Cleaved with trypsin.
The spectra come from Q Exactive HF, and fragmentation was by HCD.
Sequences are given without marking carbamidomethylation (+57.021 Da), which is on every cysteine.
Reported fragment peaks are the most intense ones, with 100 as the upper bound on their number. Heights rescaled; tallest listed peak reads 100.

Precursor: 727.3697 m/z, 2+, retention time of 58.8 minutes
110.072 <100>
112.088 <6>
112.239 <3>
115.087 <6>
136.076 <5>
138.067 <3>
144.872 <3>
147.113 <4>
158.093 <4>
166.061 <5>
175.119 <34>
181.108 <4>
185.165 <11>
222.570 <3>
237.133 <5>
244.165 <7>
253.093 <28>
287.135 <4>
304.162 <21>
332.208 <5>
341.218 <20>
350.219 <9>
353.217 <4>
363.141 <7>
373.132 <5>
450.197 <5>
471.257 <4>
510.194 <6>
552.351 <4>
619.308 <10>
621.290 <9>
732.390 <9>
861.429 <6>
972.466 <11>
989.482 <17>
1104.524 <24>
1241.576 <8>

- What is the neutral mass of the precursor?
  1452.725 Da, i.e. (m/z − 1.00728) × 2.

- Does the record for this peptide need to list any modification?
  No modification to report.

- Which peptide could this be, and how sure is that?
  * LVHDQELSVEER (confidence 0.99)

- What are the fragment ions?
  Imm-H at 110.072, y1 at 175.119, int HD at 253.093, y9 at 1104.524, y2 at 304.162, y8 at 989.482, a2 at 185.165, y8-NH3 at 972.466, y5 at 619.308, y10(2+) at 621.290, y6 at 732.390, b3 at 350.219, y10 at 1241.576, Imm-R-NH3 at 112.088, int HDQE at 510.194, y7 at 861.429, int VH at 237.133, b3-H2O at 332.208, y2-NH3 at 287.135, y1-NH3 at 158.093

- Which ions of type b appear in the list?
  b3.

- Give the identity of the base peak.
  m/z 110.072 is Imm-H: the immonium ion of histidine.